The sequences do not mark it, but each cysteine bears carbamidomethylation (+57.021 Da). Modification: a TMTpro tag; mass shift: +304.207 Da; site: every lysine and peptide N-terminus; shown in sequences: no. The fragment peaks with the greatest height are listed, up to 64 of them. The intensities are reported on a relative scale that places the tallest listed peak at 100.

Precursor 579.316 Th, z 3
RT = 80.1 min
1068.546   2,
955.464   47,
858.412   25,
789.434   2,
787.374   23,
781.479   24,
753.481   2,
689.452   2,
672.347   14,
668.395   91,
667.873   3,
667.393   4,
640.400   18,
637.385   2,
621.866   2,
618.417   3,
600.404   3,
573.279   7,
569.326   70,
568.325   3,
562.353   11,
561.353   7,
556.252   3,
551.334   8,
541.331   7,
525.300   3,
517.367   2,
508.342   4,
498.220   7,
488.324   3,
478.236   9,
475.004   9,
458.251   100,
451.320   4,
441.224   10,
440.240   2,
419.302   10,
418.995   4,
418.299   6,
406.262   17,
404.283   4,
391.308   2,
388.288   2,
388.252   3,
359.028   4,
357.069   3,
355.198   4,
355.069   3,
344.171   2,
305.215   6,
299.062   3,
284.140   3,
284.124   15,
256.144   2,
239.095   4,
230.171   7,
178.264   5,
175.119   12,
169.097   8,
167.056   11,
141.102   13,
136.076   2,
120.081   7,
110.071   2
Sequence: TYVLPADVDPWR - high
Elemental formula: C75[13C]7H123N17[15N]2O22 | Theoretical neutral mass: 1734.9266 Da | Matched intensity: 78% | Observed mass: 1734.926 Da
Ions assigned: 136.076 immonium Y, 141.102 int PA-CO, 169.097 int PA, 175.119 y1, 256.144 int PW-CO, 284.124 int PAD, 284.140 int PW, 305.215 intact tag, 344.171 y2-NH3, 406.262 b1, 440.240 y3-H2O, 441.224 y3-NH3, 458.251 y3, 478.236 y8++, 498.220 int PADVD, 541.331 a2, 556.252 y4-NH3, 569.326 b2, 573.279 y4, 640.400 a3, 668.395 b3, 672.347 y5, 753.481 a4, 781.479 b4, 787.374 y6, 858.412 y7, 955.464 y8, 1068.546 y9

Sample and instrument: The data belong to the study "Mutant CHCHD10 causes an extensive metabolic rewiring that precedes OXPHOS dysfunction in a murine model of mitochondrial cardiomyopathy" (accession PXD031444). This sample is of Mus musculus origin. Conditions of this sample: material: heart. For digestion, trypsin was used. Instrument = Orbitrap Fusion Lumos; fragmentation = HCD.